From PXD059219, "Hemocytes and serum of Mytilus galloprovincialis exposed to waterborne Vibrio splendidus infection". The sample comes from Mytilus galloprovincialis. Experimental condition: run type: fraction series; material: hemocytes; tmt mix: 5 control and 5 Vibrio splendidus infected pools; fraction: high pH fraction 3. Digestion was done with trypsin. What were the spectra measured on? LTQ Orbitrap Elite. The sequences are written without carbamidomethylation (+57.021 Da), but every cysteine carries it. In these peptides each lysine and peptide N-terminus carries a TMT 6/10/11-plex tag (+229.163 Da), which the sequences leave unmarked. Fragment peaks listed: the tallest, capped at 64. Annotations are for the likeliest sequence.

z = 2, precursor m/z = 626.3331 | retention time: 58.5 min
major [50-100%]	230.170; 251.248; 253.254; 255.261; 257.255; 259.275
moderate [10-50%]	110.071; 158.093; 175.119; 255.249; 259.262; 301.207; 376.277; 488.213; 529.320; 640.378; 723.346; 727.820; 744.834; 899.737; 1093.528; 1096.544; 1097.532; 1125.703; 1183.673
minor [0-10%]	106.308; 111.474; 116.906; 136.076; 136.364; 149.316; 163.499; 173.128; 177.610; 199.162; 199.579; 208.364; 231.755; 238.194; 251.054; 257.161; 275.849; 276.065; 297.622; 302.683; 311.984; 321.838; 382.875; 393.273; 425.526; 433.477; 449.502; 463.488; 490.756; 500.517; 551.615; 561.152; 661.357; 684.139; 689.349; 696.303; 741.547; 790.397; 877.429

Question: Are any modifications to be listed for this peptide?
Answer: The answer is no.

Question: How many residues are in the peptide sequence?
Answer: 9 residues in total.

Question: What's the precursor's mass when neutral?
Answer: 1250.652 Da, the result of (m/z minus 1.00728) times 2.

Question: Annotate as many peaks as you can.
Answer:
m/z 175.119: y_1
m/z 723.346: y_6
m/z 301.207: b_1
m/z 529.320: b_3
m/z 689.349: b_4
m/z 790.397: b_5
m/z 877.429: b_6
m/z 158.093: y_1-NH3
m/z 257.161: y_2-NH3
m/z 661.357: a_4
m/z 230.170: intact tag

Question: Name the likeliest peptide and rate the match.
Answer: ALDCTSTVR
Reliability: confident, 98%
Also possible: none found

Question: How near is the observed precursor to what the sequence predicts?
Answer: m/z calculated: 626.3319. Resulting error: +2.0 ppm.